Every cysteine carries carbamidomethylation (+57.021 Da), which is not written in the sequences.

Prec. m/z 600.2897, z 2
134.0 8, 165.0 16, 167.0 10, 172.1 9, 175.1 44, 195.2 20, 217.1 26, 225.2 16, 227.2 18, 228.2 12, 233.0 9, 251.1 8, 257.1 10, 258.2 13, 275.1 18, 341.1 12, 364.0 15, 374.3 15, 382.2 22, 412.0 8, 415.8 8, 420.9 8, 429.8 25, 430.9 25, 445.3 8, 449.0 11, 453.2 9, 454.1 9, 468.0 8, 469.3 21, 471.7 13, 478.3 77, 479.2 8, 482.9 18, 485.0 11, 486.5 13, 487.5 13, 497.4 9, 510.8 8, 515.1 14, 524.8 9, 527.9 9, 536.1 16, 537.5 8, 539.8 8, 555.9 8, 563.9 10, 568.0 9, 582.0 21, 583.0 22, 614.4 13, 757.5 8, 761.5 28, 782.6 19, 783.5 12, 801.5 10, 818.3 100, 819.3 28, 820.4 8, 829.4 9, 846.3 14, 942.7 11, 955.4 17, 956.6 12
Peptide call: MIHGFQSSHR, 0.99
Modifications: none
Chemical formula: C51H78N18O14S
Intensity explained: 36%
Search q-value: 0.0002
Organism: Homo sapiens
Neutral mass: 1198.565 Da
Identified fragments: 175.1 [y1+], 217.1 [a2+], 382.2 [b3+], 478.3 [y8++], 614.4 [y5+], 761.5 [y6+], 818.3 [y7+], 819.3 [y7+ isotope], 955.4 [y8+], 956.6 [y8+ isotope]

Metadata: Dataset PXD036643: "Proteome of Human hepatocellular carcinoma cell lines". Species of origin: Homo sapiens. Recorded for this sample: run type: fraction series; strain: HCCLM3; material: cultured cells; health: hepatocellular carcinoma; medium: DMEM with 10% fetal bovine serum; extract: whole-cell lysate tryptic peptides, high-pH reversed-phase fractionated; fraction: 5. The peptides result from digestion with trypsin. Fragmentation by HCD; spectra measured on Q Exactive HF. Fragment m/z values are accurate only to about 0.5.